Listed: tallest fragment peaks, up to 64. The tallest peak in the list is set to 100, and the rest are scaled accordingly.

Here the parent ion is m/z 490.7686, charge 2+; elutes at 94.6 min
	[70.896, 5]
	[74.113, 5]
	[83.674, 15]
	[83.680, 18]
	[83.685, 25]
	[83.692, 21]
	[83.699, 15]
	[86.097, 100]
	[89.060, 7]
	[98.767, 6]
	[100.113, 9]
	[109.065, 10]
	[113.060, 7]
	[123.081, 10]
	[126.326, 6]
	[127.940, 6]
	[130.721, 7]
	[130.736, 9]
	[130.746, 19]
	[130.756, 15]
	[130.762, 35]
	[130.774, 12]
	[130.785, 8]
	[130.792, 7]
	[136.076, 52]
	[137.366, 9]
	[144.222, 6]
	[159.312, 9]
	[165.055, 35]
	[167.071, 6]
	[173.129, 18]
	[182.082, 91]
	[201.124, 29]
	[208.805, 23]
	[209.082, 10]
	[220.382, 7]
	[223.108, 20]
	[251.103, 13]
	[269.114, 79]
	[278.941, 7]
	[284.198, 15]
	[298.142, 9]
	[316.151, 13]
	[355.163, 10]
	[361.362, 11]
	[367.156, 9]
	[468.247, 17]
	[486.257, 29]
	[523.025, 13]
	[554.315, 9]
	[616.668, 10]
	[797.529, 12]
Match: LSDLGLLSY [0.50]; else LSDLGLISY [0.50]
These differ only by I and L, which have the same mass.
Fragment matches for the leading candidate:
	[70.896, 5] "none"
	[74.113, 5] "none"
	[83.674, 15] "none"
	[83.680, 18] "none"
	[83.685, 25] "none"
	[83.692, 21] "none"
	[83.699, 15] "none"
	[86.097, 100] "imm. L/I"
	[89.060, 7] "none"
	[98.767, 6] "none"
	[100.113, 9] "none"
	[109.065, 10] "none"
	[113.060, 7] "none"
	[123.081, 10] "none"
	[126.326, 6] "none"
	[127.940, 6] "none"
	[130.721, 7] "none"
	[130.736, 9] "none"
	[130.746, 19] "none"
	[130.756, 15] "none"
	[130.762, 35] "none"
	[130.774, 12] "none"
	[130.785, 8] "none"
	[130.792, 7] "none"
	[136.076, 52] "imm. Y"
	[137.366, 9] "none"
	[144.222, 6] "none"
	[159.312, 9] "none"
	[165.055, 35] "none"
	[167.071, 6] "none"
	[173.129, 18] "a2"
	[182.082, 91] "y1"
	[201.124, 29] "b2"
	[208.805, 23] "none"
	[209.082, 10] "none"
	[220.382, 7] "none"
	[223.108, 20] "none"
	[251.103, 13] "y2-H2O"
	[269.114, 79] "y2"
	[278.941, 7] "none"
	[284.198, 15] "internal-LGL"
	[298.142, 9] "b3-H2O"
	[316.151, 13] "b3"
	[355.163, 10] "none"
	[361.362, 11] "none"
	[367.156, 9] "none"
	[468.247, 17] "b5-H2O"
	[486.257, 29] "b5"
	[523.025, 13] "none"
	[554.315, 9] "none"
	[616.668, 10] "none"
	[797.529, 12] "none"

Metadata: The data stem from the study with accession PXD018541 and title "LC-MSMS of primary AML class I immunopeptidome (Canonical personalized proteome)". Species of origin: Homo sapiens. Sample details: material: leukemic blasts; clinical group: acute myeloid leukemia; extract: MHC class I peptides. The peptides were not produced by a protease digestion step. For these measurements the instrument was Q Exactive HF.